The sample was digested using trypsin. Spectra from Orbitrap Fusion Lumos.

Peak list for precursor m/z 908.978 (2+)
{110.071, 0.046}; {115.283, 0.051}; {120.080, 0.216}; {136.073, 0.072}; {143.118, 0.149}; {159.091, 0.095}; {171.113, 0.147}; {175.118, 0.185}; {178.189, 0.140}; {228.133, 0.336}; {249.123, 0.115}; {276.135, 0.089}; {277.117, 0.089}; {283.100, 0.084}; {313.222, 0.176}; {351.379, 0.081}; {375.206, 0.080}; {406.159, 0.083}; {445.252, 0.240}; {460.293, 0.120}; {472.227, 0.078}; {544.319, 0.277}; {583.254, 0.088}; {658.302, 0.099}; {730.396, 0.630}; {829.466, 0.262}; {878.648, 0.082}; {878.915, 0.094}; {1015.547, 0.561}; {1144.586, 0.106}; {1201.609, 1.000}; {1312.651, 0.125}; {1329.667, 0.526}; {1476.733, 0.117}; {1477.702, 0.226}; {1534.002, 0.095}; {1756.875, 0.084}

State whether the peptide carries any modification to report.
No modification to report.

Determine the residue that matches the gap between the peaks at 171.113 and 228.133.
Here the gap is 57.020, a match for glycine (G) with its residue mass of 57.021.

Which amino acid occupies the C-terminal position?
R (arginine).

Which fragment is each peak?
175.118 (y1 +R), 445.252 (y4 +AQA), 544.319 (y5 +V), 730.396 (y6 +W), 829.466 (y7 +V), 1015.547 (y8 +W), 1144.586 (y9 +E), 1201.609 (y10 +G), 1329.667 (y11 +Q), 1476.733 (y12 +F), 171.113 (b2 +GL), 228.133 (b3 +G), 1312.651 (y11-NH3), 143.118 (a2), 276.135 (internal FQ), 120.080 (F immonium), 159.091 (W immonium)

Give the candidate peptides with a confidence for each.
GLGLFQGEWVWVAQAR (99%)

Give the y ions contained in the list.
y1, y4, y5, y6, y7, y8, y9, y10, y11 and y12.